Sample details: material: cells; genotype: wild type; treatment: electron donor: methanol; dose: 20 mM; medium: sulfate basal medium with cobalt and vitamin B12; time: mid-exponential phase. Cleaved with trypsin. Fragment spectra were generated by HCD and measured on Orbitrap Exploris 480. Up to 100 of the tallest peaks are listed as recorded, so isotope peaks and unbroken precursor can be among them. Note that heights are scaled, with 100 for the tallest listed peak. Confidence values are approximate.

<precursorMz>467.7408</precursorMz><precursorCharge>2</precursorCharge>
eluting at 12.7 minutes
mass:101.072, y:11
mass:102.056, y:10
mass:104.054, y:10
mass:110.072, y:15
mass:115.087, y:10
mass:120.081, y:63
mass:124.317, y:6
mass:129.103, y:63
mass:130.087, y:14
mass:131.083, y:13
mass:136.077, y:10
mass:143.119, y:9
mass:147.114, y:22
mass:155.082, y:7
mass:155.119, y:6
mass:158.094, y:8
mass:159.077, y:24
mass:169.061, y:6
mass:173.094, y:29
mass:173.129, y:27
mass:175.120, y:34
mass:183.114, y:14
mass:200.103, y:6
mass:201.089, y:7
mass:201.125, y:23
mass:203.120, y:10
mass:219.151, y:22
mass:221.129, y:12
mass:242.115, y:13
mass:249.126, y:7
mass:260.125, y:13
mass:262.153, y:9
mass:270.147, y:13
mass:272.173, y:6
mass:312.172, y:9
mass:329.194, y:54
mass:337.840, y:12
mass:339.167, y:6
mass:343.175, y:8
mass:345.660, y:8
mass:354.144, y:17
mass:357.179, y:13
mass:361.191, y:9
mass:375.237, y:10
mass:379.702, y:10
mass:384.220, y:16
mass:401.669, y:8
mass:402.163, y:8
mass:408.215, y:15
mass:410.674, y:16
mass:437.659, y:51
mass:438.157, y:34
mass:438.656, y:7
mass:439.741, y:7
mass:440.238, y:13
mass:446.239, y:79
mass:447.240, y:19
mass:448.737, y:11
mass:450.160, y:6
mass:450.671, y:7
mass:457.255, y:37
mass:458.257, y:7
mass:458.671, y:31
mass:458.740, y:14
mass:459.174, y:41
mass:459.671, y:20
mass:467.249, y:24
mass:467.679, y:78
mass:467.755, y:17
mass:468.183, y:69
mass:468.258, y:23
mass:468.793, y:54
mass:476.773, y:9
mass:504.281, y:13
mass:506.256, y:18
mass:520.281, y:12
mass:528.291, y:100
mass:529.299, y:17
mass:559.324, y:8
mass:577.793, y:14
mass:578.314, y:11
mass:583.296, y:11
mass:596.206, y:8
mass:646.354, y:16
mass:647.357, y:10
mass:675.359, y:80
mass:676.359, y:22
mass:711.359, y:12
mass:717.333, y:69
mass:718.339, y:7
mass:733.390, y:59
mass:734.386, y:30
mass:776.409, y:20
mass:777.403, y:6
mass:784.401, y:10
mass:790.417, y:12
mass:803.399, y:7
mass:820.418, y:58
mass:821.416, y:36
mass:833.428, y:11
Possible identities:
1. TGTFAQPGR | 0.90
Molecular formula: C40H63N13O13
Theoretical neutral mass: 933.4668 Da
From protein: Uncharacterized protein (C3Y92_03950, A0A4P6HMU7)
Order taken from the database: P7-G8
Interpreted peaks:
- immonium Q, 101.072
- immonium F, 120.081
- a2+, 131.083
- y1-NH3+, 158.094
- b2+, 159.077
- y1+, 175.120
- b3-H2O+, 242.115
- b3+, 260.125
- y3-NH3+, 312.172
- y3+, 329.194
- y7-H2O++, 379.702
- y8-H2O++, 408.215
- y4+, 457.255
- y4+ isotope, 458.257
- precursor-H2O++, 458.740
- y5+, 528.291
- y5+ isotope, 529.299
- y6+, 675.359
- y6+ isotope, 676.359
- y7+, 776.409
- y8+, 833.428